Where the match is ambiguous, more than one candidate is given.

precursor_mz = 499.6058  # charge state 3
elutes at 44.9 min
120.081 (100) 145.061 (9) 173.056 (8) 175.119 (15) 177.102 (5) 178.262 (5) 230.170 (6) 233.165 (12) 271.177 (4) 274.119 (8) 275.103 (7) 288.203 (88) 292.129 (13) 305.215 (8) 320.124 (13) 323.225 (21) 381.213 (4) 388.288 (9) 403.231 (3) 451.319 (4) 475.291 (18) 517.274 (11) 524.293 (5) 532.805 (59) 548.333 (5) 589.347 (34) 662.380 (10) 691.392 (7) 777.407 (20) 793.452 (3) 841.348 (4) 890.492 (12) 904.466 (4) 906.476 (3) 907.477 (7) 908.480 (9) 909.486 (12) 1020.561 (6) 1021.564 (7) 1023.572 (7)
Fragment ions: imm(F) at 120.08 | y2 at 288.20 | y6++ at 532.81 | y7++ at 589.35 | internal DK[TMTpro]ND at 777.41 | y5++ at 475.29 | y1 at 175.12 | a3 at 292.13 | b3 at 320.12 | y4 at 517.27 | internal DK[TMTpro]N at 662.38 | a2 at 145.06 | b2 at 173.06 | whole tag at 305.22 | y9++ at 691.39 | y6-NH3++ at 524.29 | internal DK[TMTpro] at 548.33 | y2-NH3 at 271.18 | y3 at 403.23
Putative peptide: DGFIDK[TMTpro]NDLR
How sure: confident
Chemical formula: C59[13C]7H106N16[15N]2O21 | Precursor error: +0.0 ppm | Bonds covered: 9 of 9 | Source protein: Myosin regulatory light chain 2, ventricular/cardiac muscle isoform (Myl2, P51667) | Position in protein: 41-50 | Protein's organism: Mus musculus | Observed mass: 1495.796 Da

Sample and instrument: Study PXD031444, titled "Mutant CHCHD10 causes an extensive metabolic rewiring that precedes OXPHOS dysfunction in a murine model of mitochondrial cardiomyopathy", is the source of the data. Sample source (organism): Mus musculus. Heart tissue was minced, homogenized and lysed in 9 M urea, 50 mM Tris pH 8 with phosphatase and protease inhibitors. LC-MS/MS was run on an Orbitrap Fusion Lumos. Conditions of this sample: material: heart. The digesting enzyme was trypsin. Mass spectrometer Orbitrap Fusion Lumos, fragmentation HCD.